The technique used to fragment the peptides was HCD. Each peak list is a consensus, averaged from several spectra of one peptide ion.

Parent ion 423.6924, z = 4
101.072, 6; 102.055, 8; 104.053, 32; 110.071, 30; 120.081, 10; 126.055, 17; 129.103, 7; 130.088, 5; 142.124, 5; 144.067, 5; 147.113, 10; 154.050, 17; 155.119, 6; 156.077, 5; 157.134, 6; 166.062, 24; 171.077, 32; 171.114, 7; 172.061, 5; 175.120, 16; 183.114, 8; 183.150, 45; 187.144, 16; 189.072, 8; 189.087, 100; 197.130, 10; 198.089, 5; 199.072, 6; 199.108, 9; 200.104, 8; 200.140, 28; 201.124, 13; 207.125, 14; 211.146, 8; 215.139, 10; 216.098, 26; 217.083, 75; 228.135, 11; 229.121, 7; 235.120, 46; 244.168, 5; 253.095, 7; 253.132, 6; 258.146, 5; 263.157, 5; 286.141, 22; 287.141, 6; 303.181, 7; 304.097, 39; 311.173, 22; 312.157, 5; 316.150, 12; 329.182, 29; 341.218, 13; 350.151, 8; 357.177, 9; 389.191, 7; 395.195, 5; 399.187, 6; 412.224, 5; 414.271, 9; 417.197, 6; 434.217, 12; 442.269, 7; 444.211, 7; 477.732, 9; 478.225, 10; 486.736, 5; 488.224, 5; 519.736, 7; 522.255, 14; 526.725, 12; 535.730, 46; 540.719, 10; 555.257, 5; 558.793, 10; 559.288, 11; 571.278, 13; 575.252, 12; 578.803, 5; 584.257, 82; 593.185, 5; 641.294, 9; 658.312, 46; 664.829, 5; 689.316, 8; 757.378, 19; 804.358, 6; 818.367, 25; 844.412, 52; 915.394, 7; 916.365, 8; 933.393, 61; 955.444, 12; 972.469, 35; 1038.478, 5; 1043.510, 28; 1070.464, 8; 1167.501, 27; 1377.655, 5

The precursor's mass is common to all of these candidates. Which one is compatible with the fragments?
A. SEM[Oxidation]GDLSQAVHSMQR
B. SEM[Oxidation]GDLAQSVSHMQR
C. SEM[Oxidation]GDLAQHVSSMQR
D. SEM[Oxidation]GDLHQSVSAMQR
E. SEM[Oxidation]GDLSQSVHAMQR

Selected: B, SEM[Oxidation]GDLAQSVSHMQR. Matched b and y fragment ions: 11 for A, 16 for B, 11 for C, 9 for D and 9 for E.

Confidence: near certain
Assignments: imm Q = 101.072, imm E = 102.055, imm M = 104.053, imm H = 110.071, y1 = 175.120, a2 = 189.087, b2-H2O = 199.072, b2 = 217.083, y6³⁺ = 253.132, y4²⁺ = 286.141, int. AQS = 287.141, y2 = 303.181, int. GDLA = 357.177, y3-NH3 = 417.197, y3 = 434.217, y8-H2O²⁺ = 477.732, y8-NH3²⁺ = 478.225, y8²⁺ = 486.736, y9²⁺ = 522.255, y4 = 571.278, y10²⁺ = 578.803, y5-NH3 = 641.294, y5 = 658.312, y12²⁺ = 664.829, y6 = 757.378, y7 = 844.412, y8-NH3 = 955.444, y8 = 972.469, y9 = 1043.510